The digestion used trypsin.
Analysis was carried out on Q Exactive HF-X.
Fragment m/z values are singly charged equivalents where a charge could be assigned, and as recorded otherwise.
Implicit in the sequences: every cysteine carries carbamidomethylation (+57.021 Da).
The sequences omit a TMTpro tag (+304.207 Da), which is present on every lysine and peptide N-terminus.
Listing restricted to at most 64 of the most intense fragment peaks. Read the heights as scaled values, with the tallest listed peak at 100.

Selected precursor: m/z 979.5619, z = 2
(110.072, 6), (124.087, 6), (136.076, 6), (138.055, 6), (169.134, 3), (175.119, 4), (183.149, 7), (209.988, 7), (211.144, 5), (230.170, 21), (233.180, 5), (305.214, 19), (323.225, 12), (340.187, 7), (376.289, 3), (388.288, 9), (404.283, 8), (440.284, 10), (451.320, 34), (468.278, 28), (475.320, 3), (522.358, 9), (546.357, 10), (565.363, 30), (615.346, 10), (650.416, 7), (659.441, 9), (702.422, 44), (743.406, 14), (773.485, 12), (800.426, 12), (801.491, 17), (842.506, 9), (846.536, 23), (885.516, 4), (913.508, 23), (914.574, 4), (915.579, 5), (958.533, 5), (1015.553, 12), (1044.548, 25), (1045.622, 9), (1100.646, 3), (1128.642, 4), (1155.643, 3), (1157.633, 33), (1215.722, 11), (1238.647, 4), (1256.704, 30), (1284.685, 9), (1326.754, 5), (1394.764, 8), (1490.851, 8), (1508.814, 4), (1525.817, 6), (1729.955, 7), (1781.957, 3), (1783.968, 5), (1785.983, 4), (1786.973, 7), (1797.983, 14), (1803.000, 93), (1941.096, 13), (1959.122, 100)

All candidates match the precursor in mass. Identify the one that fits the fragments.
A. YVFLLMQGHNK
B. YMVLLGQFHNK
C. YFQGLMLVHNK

C, YFQGLMLVHNK. For the b and y ions, the match counts are 6 for A, 6 for B and 16 for C.

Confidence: 0.99
Fragment annotation: [(451.320, "y1"), (565.363, "y2"), (702.422, "y3"), (801.491, "y4"), (914.574, "y5"), (1045.622, "y6"), (1215.722, "y8"), (1490.851, "y10"), (468.278, "b1"), (615.346, "b2"), (743.406, "b3"), (800.426, "b4"), (913.508, "b5"), (1044.548, "b6"), (1157.633, "b7"), (1256.704, "b8"), (1326.754, "y9-NH3"), (440.284, "a1"), (885.516, "a5"), (110.072, "imm(H)"), (136.076, "imm(Y)"), (305.214, "tag ion")]